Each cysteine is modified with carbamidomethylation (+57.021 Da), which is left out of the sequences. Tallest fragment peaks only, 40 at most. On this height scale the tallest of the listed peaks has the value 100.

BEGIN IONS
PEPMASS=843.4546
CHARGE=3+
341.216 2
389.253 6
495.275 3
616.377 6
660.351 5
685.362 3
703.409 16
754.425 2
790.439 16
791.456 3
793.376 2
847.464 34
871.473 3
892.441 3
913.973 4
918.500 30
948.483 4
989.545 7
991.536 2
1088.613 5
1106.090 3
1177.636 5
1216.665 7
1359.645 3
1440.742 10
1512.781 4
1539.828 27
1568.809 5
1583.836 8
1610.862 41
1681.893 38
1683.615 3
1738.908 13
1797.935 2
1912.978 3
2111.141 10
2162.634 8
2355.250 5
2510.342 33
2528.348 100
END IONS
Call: VAFTGSTEVGHLIQVAAGSSNLK[+86.0368]R
Posterior probability: 0.90
Modifications: hydroxyisobutyrylation on K23
Elemental formula: C110H182N32O36
Monoisotopic mass: 2527.3394 Da
Share of listed intensity explained: 79%
Bond coverage: 13 of 23
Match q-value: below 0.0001
From protein: Aldehyde dehydrogenase, mitochondrial (Aldh2, P47738)
Protein positions: 260-283
Protein's organism: Mus musculus
Neutral mass: 2527.342 Da
Order not fixed by the main ion series: V1-F3, T4-E8, G10-I13, N21-L22
Annotated peaks:
int IQV: 341.216
y2: 389.253
y9^2: 495.275
y4: 616.377
y5: 703.409
y6: 790.439
b8: 793.376
y7: 847.464
b9: 892.441
y8: 918.500
b20-17^2: 948.483
y9: 989.545
y10: 1088.613
y21^2: 1106.090
b23^2: 1177.636
y11: 1216.665
b14: 1440.742
b15: 1539.828
b16: 1610.862
b17: 1681.893
b18: 1738.908
b20: 1912.978
precursor: 2528.348

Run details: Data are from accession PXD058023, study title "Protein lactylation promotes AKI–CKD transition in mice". Biological source: Mus musculus. Enzyme: trypsin. These spectra were measured on timsTOF Pro. These are deconvoluted peaks, so an ion of higher charge, the precursor included, can appear at its 1+ m/z.